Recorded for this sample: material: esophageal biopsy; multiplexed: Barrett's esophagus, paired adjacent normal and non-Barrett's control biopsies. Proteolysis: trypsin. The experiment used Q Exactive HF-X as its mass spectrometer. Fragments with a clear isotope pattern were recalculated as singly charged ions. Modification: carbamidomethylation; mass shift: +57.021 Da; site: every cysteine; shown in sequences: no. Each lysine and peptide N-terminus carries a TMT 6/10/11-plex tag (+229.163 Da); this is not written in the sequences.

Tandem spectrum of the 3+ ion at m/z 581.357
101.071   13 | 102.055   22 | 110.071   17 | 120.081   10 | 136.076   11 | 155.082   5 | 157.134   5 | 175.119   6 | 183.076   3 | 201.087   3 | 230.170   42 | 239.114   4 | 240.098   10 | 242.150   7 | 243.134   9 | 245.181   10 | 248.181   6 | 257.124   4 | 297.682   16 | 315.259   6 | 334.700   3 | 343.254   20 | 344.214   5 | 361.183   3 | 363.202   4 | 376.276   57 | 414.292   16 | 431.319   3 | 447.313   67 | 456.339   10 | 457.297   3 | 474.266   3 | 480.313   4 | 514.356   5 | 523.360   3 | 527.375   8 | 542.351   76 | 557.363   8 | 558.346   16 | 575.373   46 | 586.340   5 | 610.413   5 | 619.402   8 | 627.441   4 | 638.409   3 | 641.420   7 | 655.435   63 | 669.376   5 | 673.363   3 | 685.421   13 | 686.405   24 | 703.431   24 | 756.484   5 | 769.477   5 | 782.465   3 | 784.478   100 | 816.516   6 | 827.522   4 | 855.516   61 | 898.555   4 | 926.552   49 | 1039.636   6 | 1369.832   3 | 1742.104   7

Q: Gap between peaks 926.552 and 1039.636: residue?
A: Spacing 113.084 -> leucine or isoleucine (L/I), residue mass 113.084.

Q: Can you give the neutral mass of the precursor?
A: 1741.049 Da [(m/z − 1.00728) × 3].

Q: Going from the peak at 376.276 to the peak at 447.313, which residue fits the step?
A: A residue mass of 71.037, that of alanine (A), matches the observed gap of 71.037.

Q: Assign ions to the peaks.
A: 784.48 b5, 542.35 b3, 447.31 y2, 655.44 b4, 855.52 b6, 376.28 y1, 926.55 b7, 575.37 y3, 230.17 intact tag, 703.43 y4, 686.41 y4-NH3, 102.06 imm. E, 343.25 b1, 414.29 b2, 558.35 y3-NH3, 101.07 imm. Q, 685.42 y4-H2O, 243.13 int(LE), 557.36 y3-H2O, 242.15 int(QL), 315.26 a1, 816.52 y5, 1039.64 b8, 756.48 a5, 514.36 a3, 898.56 a7, 627.44 a4, 257.12 int(QQ), 827.52 a6, 201.09 int(EA), 638.41 b4-NH3, 183.08 int(EA-H2O)

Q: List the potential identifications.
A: LAQLEAALQQAK - 99%

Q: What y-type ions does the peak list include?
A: y1, y2, y3, y4 and y5.

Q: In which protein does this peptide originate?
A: Keratin, type II cytoskeletal 80 (KRT80, Q6KB66), residues 345 to 356.